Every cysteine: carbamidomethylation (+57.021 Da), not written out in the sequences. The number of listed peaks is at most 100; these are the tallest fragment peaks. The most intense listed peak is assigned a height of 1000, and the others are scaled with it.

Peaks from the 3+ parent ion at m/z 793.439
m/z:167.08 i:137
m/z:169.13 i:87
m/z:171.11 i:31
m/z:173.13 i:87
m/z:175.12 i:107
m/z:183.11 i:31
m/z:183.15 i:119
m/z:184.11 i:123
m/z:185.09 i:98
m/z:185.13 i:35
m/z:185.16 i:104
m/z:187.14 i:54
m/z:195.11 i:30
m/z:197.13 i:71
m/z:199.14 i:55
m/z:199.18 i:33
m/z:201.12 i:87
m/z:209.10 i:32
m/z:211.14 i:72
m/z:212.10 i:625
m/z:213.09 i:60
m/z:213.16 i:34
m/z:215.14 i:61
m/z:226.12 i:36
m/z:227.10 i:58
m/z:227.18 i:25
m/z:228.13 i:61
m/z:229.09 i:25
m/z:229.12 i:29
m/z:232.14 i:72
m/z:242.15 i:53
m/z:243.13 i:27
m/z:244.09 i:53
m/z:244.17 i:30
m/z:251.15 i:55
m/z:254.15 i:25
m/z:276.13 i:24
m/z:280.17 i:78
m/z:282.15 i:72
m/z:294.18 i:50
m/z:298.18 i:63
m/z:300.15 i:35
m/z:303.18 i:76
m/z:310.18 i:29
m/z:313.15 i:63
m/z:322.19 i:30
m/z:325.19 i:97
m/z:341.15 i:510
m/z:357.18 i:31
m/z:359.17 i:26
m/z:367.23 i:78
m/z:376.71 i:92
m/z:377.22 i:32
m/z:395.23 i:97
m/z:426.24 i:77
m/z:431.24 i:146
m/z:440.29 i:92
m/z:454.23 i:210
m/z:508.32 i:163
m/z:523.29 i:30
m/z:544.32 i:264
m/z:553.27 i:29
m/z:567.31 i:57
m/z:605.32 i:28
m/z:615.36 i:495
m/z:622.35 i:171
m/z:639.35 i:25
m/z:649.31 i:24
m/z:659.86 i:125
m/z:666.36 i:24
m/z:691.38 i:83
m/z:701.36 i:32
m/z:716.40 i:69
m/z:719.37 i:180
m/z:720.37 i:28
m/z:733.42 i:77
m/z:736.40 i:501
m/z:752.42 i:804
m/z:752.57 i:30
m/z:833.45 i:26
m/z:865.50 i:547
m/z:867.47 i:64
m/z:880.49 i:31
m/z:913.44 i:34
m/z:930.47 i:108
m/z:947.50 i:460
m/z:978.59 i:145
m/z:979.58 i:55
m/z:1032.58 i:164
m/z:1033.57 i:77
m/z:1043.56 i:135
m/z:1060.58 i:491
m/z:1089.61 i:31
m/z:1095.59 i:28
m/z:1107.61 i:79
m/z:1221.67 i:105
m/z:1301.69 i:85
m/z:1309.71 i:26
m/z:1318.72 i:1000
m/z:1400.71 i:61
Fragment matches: int(PS-H2O) = 167.08, int(SI-CO) = 173.13, y1 = 175.12, int(SI-H2O) = 183.11, int(IP-CO) = 183.15, int(NP-CO) = 184.11, int(PS) = 185.09, int(AL) = 185.13, b2 = 195.11, int(IL-CO) = 199.18, int(SI) = 201.12, int(HA) = 209.10, int(IP) = 211.14, int(NP) = 212.10, int(EI-CO) = 215.14, int(IL) = 227.18, int(LN) = 228.13, int(NN) = 229.09, y2 = 232.14, int(LQ) = 242.15, int(EI) = 243.13, int(NE) = 244.09, int(IH) = 251.15, a3 = 254.15, int(PSI-H2O) = 280.17, b3 = 282.15, int(PSI) = 298.18, y3 = 303.18, int(IHA) = 322.19, int(PNI) = 325.19, int(PNE) = 341.15, int(NEI) = 357.18, a4 = 367.23, y7^2 = 376.71, b4-H2O = 377.22, b4 = 395.23, y4 = 431.24, int(IPNE) = 454.23, b5 = 508.32, y5 = 544.32, b6-NH3 = 605.32, y6 = 615.36, b6 = 622.35, int(PSILNN) = 639.35, y12^2 = 659.86, y13^2 = 716.40, b7-NH3 = 719.37, b7 = 736.40, y7 = 752.42, b8 = 833.45, y8 = 865.50, b9-NH3 = 930.47, b9 = 947.50, y9 = 978.59, a10 = 1032.58, b10-NH3 = 1043.56, b10 = 1060.58, y10-H2O = 1089.61, y10 = 1107.61, y11 = 1221.67, y12-NH3 = 1301.69, y12 = 1318.72, b13 = 1400.71
Peptide: PPSILNNPNIPNEIIHALQAGR
P(correct): 99%
Formula: C105H172N32O31 | Order taken from the database: none

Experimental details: Organism: Homo sapiens. Sample conditions: material: cell line; strain: OVCAR5. Fragmentation | HCD.